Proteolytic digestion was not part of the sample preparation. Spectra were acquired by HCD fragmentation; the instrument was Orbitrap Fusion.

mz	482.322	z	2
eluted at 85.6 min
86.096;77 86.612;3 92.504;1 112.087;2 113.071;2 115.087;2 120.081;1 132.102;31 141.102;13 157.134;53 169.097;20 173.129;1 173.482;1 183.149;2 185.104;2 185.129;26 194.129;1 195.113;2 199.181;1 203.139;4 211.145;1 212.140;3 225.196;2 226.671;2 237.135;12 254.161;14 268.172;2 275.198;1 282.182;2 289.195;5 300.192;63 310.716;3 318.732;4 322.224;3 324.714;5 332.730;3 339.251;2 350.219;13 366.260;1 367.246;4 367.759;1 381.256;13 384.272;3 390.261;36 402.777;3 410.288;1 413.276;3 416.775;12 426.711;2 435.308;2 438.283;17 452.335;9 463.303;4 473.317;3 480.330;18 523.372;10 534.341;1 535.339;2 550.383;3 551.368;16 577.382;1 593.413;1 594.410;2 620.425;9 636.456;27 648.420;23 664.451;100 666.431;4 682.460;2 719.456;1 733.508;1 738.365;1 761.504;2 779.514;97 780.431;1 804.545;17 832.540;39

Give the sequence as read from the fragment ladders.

A precursor at m/z 482.322 with charge 2+ means a neutral mass of 962.629 Da.

y fragments, read from the C-terminus, starting with one water and one proton (19.018):
y1 132.102: +113.084 = L/I
y2 203.139: +71.037 = A
y3 300.192: +97.053 = P
y4 413.276: +113.084 = L/I
y6 682.460: +269.184 = possibly L/I + R
y7 779.514: +97.054 = P
The gap from the last y ion to the whole peptide (MH+) is 184.12, which corresponds to possibly A + L/I

b ladder, read from the N-terminal end, beginning with a proton (1.007):
b2 185.129: +184.122 = possibly A + L/I
b3 282.182: +97.053 = P
b4 438.283: +156.101 = R
b5 551.368: +113.085 = L/I
b6 664.451: +113.083 = L/I
b7 761.504: +97.053 = P
b8 832.540: +71.036 = A
Gap between the last b ion and the whole peptide (MH+, less water): 113.09 = L/I

So far the sequence reads [184.122 Da]PRLLPAL, with masses in place of the unread parts. L stands for leucine or isoleucine, which have the same mass.

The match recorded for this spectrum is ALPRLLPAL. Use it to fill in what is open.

184.122: AL, 184.121 by calculation
Calculated mass 962.628 Da; observed 962.629 Da.

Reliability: near certain, 99%
What each peak is:
86.096	immonium L/I
112.087	immonium R-NH3
132.102	y1
141.102	PA-CO internal
157.134	a2
169.097	PA internal
183.149	LP-CO internal
185.129	b2
203.139	y2
211.145	LP internal
254.161	PR internal
282.182	b3
300.192	y3
332.730	b6++
367.246	LPR internal
381.256	b7++
390.261	y7++
410.288	a4
413.276	y4
416.775	b8++
438.283	b4
473.317	precursor-H2O++
480.330	LPRL internal
523.372	a5
534.341	b5-NH3
551.368	b5
577.382	PRLLP internal
636.456	a6
648.420	PRLLPA internal
664.451	b6
682.460	y6
733.508	a7
761.504	b7
779.514	y7
804.545	a8
832.540	b8